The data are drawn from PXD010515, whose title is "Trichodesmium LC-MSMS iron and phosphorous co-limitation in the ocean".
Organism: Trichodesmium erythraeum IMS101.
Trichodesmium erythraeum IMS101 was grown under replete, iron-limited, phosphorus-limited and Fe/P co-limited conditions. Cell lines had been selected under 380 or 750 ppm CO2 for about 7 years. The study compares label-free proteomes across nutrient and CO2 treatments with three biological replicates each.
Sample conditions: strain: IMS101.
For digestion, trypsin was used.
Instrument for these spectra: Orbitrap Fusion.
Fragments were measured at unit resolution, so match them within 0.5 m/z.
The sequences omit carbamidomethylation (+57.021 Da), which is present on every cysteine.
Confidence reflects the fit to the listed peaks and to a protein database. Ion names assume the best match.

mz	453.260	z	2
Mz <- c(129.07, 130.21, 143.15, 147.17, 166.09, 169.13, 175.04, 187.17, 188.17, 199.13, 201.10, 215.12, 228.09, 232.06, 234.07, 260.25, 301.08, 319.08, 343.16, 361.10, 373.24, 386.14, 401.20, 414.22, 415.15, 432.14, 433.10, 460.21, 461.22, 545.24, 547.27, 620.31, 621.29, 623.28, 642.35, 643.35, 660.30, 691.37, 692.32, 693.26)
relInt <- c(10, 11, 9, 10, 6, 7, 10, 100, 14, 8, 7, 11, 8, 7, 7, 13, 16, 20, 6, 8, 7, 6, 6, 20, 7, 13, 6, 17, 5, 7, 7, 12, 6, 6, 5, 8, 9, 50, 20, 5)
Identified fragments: 147.17 = y1 +K | 260.25 = y2 +L | 373.24 = y3 +L | 460.21 = y4 +S | 620.31 = y5 +C | 691.37 = y6 +A | 215.12 = b2 +TL | 129.07 = y1-H2O | 187.17 = a2 | 461.22 = y4 M+1 | 621.29 = y5 M+1 | 692.32 = y6 M+1
Match: TLACSLLK (confidence 99%)
Mods: only the fixed ones
Cleavages seen: 6 of 7
Organism: Trichodesmium erythraeum
Measured neutral mass: 904.505 Da
Stretches of unproven order: T1-L2